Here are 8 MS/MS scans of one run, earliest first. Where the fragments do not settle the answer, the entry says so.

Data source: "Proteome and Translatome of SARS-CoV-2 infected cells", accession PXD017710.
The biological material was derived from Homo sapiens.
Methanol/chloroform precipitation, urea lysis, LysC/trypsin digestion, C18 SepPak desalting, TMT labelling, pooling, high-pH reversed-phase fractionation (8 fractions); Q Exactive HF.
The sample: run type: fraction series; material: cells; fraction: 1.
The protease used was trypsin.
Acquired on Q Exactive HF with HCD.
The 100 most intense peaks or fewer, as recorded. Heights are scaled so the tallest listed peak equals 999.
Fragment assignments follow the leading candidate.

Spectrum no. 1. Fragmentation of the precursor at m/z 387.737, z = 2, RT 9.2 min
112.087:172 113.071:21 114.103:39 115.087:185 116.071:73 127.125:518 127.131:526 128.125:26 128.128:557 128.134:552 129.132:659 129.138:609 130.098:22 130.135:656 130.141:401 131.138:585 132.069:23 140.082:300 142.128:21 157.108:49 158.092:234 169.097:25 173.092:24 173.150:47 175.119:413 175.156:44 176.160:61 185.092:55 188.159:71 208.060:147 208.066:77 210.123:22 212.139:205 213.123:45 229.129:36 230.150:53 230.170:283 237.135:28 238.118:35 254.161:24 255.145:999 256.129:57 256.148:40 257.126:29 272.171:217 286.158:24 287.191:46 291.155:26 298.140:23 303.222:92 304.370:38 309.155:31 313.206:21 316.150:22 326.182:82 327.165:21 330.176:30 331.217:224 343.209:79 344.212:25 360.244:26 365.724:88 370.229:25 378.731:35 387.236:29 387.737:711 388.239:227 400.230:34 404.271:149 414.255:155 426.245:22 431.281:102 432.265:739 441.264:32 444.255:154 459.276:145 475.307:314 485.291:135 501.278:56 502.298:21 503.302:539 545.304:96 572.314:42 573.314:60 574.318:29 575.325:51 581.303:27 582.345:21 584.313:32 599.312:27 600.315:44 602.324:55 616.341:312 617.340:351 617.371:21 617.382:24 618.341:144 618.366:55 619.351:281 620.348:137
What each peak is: none
What it could be: no reliable match
Measured neutral mass: 773.459 Da

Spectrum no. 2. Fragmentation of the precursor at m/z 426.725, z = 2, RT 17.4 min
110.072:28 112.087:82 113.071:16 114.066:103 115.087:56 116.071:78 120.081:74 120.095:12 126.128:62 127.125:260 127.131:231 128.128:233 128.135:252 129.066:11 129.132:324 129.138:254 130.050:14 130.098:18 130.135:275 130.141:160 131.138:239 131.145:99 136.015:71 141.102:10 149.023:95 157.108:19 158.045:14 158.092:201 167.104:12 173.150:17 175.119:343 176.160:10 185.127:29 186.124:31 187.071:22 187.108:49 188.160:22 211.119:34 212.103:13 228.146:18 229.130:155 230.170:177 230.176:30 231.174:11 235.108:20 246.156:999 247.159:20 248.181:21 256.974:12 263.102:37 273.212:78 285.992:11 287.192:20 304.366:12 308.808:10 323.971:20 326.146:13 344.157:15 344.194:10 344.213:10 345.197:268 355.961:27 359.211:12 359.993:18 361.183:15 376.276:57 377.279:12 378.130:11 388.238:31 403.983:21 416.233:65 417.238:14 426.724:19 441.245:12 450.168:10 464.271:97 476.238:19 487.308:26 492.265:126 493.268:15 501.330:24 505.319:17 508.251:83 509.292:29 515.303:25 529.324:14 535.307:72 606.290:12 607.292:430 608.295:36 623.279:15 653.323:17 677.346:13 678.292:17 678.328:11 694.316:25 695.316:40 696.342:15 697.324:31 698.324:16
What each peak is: none
What it could be: no peptide assigned
Measured neutral mass: 851.435 Da

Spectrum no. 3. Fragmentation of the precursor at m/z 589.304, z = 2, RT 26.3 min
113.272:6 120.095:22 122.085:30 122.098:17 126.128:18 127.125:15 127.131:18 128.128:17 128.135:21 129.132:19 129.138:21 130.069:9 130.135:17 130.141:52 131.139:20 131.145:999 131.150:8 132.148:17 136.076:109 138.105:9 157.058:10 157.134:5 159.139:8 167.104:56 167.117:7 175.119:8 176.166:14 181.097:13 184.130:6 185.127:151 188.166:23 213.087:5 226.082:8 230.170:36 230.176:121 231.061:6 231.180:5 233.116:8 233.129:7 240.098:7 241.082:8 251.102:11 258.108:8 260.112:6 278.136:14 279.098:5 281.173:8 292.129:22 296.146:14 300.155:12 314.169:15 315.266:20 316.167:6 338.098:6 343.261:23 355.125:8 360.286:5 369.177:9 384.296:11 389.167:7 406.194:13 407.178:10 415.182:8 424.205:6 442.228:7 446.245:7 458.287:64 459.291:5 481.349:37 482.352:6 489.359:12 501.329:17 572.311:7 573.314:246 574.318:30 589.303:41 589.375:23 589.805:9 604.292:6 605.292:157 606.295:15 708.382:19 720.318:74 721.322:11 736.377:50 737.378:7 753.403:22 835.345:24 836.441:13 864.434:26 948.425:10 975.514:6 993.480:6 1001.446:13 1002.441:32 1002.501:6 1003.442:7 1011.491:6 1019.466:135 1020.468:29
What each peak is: none
What it could be: unidentified
Measured neutral mass: 1176.593 Da

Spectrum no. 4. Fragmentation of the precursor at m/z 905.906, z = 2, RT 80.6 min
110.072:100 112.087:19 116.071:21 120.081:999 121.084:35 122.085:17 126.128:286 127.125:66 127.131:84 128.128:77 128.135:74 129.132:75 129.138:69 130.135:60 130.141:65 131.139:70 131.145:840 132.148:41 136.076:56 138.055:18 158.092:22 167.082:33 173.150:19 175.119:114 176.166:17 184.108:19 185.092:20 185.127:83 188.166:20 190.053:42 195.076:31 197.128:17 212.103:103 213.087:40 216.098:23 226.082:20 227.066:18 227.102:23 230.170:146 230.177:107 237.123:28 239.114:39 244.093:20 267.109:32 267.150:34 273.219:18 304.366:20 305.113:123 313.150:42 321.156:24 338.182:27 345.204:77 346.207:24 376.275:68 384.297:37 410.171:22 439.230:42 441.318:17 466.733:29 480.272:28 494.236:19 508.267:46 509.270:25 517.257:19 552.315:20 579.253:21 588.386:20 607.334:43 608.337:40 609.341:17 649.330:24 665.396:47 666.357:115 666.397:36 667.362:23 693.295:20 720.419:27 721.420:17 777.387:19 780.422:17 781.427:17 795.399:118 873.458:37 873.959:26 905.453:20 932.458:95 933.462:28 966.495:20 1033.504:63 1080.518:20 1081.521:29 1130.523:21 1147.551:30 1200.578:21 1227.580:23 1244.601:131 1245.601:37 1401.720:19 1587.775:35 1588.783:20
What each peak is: none
What it could be: not identified
Measured neutral mass: 1809.797 Da

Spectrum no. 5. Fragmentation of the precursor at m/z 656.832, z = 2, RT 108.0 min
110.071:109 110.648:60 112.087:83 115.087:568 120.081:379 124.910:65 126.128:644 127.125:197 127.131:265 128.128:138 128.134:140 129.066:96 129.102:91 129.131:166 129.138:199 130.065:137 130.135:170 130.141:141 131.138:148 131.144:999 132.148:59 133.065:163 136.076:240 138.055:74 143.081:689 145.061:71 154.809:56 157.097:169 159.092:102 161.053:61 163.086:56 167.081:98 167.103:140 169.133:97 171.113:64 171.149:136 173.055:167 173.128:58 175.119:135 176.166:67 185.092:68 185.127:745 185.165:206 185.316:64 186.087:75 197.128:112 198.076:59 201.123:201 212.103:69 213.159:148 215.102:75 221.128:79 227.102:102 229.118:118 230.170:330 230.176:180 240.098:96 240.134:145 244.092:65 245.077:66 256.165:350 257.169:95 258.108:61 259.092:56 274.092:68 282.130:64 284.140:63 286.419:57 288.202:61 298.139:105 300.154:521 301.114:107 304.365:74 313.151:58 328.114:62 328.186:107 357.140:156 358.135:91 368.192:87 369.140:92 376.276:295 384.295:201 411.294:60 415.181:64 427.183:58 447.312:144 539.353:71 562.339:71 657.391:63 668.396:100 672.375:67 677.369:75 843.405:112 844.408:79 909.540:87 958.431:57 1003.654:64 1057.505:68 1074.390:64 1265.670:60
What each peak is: none
What it could be: unassigned
Measured neutral mass: 1311.649 Da

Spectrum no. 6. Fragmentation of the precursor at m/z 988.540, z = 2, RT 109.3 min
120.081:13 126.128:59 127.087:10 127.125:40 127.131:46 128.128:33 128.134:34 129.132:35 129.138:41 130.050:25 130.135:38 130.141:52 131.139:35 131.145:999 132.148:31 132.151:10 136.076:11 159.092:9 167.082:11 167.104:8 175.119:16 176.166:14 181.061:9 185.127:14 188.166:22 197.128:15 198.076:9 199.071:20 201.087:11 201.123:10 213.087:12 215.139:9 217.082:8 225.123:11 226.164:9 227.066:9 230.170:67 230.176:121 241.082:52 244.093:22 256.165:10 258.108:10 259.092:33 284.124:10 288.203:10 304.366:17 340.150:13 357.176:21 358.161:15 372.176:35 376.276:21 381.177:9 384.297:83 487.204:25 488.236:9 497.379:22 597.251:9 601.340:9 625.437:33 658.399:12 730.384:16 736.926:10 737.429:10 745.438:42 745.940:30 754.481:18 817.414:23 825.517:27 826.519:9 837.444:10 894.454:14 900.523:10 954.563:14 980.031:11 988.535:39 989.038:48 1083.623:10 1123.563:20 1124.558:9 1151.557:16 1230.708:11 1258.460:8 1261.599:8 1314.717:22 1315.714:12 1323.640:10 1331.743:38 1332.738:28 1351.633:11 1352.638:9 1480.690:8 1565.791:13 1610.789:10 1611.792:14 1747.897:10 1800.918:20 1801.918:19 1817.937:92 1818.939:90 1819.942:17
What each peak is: none
What it could be: unassigned
Measured neutral mass: 1975.065 Da

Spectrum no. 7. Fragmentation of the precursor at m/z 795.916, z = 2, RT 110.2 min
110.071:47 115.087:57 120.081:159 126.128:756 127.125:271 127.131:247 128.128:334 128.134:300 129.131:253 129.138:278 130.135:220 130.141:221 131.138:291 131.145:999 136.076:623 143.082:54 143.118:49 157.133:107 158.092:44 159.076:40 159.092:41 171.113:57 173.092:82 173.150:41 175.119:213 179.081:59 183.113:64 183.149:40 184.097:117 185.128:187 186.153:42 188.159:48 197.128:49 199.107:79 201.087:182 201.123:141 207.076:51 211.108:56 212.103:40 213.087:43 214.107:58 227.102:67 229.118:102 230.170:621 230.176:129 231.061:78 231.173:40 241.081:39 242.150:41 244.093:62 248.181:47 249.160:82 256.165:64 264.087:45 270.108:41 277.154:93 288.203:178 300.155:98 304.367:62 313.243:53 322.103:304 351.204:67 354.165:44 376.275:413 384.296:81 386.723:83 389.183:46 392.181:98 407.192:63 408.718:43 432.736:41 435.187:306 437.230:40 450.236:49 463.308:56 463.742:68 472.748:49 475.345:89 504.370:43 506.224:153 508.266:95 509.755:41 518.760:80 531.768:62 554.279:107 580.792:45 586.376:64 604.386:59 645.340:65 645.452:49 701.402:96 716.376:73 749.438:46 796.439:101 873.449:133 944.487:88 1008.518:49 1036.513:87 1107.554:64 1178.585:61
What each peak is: none
What it could be: unknown
Measured neutral mass: 1589.817 Da

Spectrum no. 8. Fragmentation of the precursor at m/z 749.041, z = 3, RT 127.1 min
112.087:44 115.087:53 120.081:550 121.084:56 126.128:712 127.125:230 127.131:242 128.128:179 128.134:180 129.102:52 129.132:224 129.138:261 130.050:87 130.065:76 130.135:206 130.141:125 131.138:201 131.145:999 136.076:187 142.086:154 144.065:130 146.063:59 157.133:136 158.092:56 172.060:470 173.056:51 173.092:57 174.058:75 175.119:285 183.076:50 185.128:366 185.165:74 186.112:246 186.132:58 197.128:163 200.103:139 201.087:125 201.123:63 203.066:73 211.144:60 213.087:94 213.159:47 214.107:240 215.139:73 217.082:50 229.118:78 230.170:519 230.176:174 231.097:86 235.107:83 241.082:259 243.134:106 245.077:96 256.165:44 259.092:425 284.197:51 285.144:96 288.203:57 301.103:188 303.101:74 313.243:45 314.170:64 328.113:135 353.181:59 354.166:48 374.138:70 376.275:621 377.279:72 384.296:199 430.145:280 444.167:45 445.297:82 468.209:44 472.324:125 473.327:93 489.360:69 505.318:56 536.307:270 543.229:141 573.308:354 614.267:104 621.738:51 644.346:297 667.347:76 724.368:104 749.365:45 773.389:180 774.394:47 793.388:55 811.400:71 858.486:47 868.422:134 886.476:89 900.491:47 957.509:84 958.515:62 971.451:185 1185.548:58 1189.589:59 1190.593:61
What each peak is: none
What it could be: no confident match
Measured neutral mass: 2244.101 Da